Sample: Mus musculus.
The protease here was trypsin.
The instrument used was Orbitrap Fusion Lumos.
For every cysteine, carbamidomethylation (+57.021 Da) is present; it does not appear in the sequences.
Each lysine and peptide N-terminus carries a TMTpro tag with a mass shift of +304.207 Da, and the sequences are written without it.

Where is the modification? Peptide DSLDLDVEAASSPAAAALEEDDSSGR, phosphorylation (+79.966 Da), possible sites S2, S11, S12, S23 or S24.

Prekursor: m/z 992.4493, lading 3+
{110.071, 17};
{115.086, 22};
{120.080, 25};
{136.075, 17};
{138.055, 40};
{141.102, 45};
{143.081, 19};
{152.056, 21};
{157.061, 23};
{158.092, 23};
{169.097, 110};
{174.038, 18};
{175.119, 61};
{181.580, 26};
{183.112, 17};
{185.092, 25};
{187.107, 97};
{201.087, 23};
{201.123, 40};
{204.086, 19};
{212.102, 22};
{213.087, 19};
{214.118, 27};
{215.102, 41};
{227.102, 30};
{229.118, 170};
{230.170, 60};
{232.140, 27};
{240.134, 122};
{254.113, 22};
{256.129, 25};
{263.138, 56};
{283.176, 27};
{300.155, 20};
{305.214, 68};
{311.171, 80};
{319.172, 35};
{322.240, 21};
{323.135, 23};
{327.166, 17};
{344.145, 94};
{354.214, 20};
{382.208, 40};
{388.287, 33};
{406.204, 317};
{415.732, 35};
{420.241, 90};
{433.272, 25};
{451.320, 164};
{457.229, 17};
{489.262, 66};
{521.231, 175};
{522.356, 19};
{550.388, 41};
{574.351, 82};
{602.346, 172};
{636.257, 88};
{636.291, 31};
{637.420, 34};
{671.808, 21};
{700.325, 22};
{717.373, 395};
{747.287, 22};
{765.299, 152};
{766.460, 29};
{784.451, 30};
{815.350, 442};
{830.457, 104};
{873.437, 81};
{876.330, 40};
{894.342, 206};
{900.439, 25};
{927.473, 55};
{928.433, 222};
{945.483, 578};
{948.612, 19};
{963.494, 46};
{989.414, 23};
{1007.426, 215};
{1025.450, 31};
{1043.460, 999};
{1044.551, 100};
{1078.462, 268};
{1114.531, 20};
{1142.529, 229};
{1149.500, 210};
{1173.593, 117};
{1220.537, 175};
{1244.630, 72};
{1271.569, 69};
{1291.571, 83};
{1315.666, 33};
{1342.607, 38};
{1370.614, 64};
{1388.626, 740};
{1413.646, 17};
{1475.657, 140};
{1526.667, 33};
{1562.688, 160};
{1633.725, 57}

S2 bears the modification, and the peptide is DS[+79.9663]LDLDVEAASSPAAAALEEDDSSGR. A modification at S2 accounts for b4+ at 815.350, b6+ at 1043.460 and b7+ at 1142.529, whereas one at S11 does not. Modification at S2 explains b4+ at 815.350, b6+ at 1043.460 and b7+ at 1142.529; modification at S12 does not. For b4+ at 815.350, b6+ at 1043.460 and y14+ at 1388.626, S2 gives a match and placement on S23 gives none.

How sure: 99%
What each peak is: int AA-CO (115.086), int PA-CO (141.102), int AA (143.081), y1-NH3+ (158.092), int PA (169.097), y1+ (175.119), int SP (185.092), int DV-CO (187.107), int EA (201.087), int LD-CO (201.123), int AAA (214.118), int DV (215.102), int LD (229.118), y2+ (232.140), int PAA (240.134), int SPA (256.129), int VEA (300.155), tag ion (305.214), int PAAA (311.171), y3+ (319.172), int SPAA (327.166), int DLD (344.145), int PAAAA (382.208), y4+ (406.204), b1+ (420.241), int LDLD (457.229), b2-H3PO4+ (489.262), y5+ (521.231), b3-H3PO4+ (602.346), y6+ (636.257), b3+ (700.325), b4-H3PO4+ (717.373), y7-H2O+ (747.287), y7+ (765.299), b4+ (815.350), b5-H3PO4+ (830.457), y8-H2O+ (876.330), y8+ (894.342), a5+ (900.439), b5+ (928.433), b6-H3PO4+ (945.483), y9-H2O+ (989.414), y9+ (1007.426), b6-H2O+ (1025.450), b6+ (1043.460), b7-H3PO4+ (1044.551), y10+ (1078.462), a7+ (1114.531), b7+ (1142.529), y11+ (1149.500), b8-H3PO4+ (1173.593), y12+ (1220.537), b9-H3PO4+ (1244.630), b8+ (1271.569), y13+ (1291.571), b10-H3PO4+ (1315.666), b9+ (1342.607), y14-H2O+ (1370.614), y14+ (1388.626), b10+ (1413.646), y15+ (1475.657), y16+ (1562.688), y17+ (1633.725)